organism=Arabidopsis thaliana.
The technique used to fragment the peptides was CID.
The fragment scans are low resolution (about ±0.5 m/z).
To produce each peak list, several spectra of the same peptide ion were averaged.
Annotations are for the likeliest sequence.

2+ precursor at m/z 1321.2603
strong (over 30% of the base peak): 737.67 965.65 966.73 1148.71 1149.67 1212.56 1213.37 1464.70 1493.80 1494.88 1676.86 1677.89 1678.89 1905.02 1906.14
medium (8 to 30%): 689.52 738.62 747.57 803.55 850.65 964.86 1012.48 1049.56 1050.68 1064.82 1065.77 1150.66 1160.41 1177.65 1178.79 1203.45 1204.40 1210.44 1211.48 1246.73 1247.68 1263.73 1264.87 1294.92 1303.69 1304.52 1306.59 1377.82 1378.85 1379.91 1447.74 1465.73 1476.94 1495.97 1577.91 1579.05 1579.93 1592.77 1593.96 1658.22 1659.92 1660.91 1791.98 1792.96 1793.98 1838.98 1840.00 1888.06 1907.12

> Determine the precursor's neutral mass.
2640.506 Da, the result of (m/z minus 1.00728) times 2.

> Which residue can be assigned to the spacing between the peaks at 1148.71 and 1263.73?
The spacing of 115.02 matches aspartate (D), whose residue mass is 115.03.

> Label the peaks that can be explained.
m/z 803.55: y8
m/z 1049.56: y10
m/z 1148.71: y11
m/z 1263.73: y12
m/z 1377.82: y13
m/z 1464.70: y14
m/z 1577.91: y15
m/z 1676.86: y16
m/z 1791.98: y17
m/z 1905.02: y18
m/z 737.67: b1
m/z 850.65: b2
m/z 965.65: b3
m/z 1064.82: b4
m/z 1177.65: b5
m/z 1264.87: b6
m/z 1378.85: b7
m/z 1493.80: b8
m/z 1592.77: b9
m/z 1838.98: b11
m/z 1447.74: y14-NH3
m/z 1659.92: y16-NH3
m/z 1888.06: y18-NH3
m/z 1476.94: b8-NH3
m/z 689.52: y7 or y13(2+)
m/z 1246.73: b6-H2O or y12-NH3
m/z 738.62: b1 iso1
m/z 966.73: b3 iso1
m/z 1050.68: y10 iso1
m/z 1065.77: b4 iso1
m/z 1149.67: y11 iso1
m/z 1178.79: b5 iso1
m/z 1379.91: b7 iso1
m/z 1465.73: y14 iso1
m/z 1494.88: b8 iso1
m/z 1579.05: y15 iso1
m/z 1593.96: b9 iso1
m/z 1660.91: y16-NH3 iso1
m/z 1677.89: y16 iso1
m/z 1792.96: y17 iso1
m/z 1840.00: b11 iso1
m/z 1906.14: y18 iso1

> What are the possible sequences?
{"[iTRAQ8plex]-K[iTRAQ8plex]LDVLSNDVFVNALVSSGR": "near certain, 99%"}

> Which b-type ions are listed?
b1, b2, b3, b4, b5, b6, b7, b8, b9 and b11.